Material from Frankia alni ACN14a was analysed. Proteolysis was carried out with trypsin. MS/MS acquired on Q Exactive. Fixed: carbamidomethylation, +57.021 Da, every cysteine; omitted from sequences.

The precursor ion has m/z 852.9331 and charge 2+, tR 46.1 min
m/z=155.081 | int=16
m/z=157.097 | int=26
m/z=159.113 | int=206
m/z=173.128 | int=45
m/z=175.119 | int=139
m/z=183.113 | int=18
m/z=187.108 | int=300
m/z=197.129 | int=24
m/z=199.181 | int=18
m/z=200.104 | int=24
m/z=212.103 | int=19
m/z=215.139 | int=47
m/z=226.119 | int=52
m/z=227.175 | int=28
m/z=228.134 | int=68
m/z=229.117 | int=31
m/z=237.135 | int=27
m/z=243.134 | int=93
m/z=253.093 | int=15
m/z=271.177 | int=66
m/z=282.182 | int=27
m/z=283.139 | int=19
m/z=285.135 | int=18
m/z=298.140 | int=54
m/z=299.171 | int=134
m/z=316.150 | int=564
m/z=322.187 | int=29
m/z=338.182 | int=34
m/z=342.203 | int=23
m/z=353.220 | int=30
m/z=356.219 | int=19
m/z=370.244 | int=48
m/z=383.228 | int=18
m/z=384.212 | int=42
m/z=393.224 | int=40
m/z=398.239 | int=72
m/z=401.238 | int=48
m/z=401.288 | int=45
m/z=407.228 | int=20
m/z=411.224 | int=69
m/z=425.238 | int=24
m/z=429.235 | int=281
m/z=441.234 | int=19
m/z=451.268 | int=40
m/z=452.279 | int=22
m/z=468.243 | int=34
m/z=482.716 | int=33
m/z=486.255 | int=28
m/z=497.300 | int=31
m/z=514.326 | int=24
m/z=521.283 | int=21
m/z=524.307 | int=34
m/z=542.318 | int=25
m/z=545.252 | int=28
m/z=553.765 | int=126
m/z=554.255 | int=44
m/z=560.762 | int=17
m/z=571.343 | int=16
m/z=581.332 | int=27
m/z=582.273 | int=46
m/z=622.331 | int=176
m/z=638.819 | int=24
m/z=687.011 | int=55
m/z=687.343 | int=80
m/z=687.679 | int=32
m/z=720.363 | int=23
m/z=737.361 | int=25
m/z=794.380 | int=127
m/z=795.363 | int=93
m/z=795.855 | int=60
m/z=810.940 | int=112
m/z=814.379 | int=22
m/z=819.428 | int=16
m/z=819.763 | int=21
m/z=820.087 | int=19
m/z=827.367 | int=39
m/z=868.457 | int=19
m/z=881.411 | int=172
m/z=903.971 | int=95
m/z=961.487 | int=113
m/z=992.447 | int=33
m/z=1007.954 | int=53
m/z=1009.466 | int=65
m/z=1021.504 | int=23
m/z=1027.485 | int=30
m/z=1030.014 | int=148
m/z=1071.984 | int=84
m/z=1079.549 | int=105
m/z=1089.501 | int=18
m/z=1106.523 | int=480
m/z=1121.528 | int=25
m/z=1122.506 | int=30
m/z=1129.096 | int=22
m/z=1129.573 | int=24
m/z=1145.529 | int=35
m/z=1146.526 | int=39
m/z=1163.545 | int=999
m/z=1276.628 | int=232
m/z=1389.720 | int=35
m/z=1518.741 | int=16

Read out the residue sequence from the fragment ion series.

From precursor m/z 852.9331 and charge 2+, the neutral mass comes to 1703.852 Da.

From the C-terminus, the y series, with water plus one proton (19.018) as its origin:
y1 175.119: +156.101 = R
y2 322.187: +147.068 = F
y3 393.224: +71.037 = A
y4 521.283: +128.059 = Q
y5 622.331: +101.048 = T
y6 737.361: +115.030 = D
y7 794.380: +57.019 = G
y8 881.411: +87.031 = S
y9 1009.466: +128.055 = Q
y10 1106.523: +97.057 = P
y11 1163.545: +57.022 = G
y12 1276.628: +113.083 = L/I
y13 1389.720: +113.092 = L/I
Intact peptide (MH+) less the final y ion: 315.14 = maybe E + W; order not shown

b fragments, read from the N-terminus, starting with one proton (1.007):
b2 187.108: +186.101 = maybe S + V; order not shown
b3 316.150: +129.042 = E
b4 429.235: +113.085 = L/I
b5 542.318: +113.083 = L/I

So far the sequence reads <gap 186.101>ELLGPQSGDTQAFR, with masses in place of the unread parts. Leu and Ile weigh the same, so both are written L.

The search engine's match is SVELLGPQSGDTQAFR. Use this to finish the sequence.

186.101 Da is SV, whose residues add up to 186.100.
Calculated mass 1703.848 Da; observed 1703.852 Da.

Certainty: 99%
Ion assignments:
- 175.12: y1
- 322.19: y2
- 393.22: y3
- 521.28: y4
- 622.33: y5
- 737.36: y6
- 794.38: y7
- 881.41: y8
- 1009.47: y9
- 1106.52: y10
- 553.77: y10^2
- 1163.55: y11
- 582.27: y11^2
- 1276.63: y12
- 638.82: y12^2
- 1389.72: y13
- 187.11: b2
- 316.15: b3
- 429.24: b4
- 542.32: b5
- 992.45: y9-NH3
- 1089.50: y10-NH3
- 545.25: y10-NH3^2
- 1145.53: y11-H2O
- 1146.53: y11-NH3
- 298.14: b3-H2O
- 411.22: b4-H2O
- 524.31: b5-H2O
- 581.33: b6-H2O
- 159.11: a2
- 401.24: a4
- 514.33: a5
- 155.08: internal GP
- 199.18: internal LL-CO
- 200.10: internal QA
- 215.14: internal EL-CO
- 226.12: internal PQ
- 227.18: internal LL
- 229.12: internal VE
- 243.13: internal EL
- 283.14: internal GPQ
- 342.20: internal VEL
- 356.22: internal ELL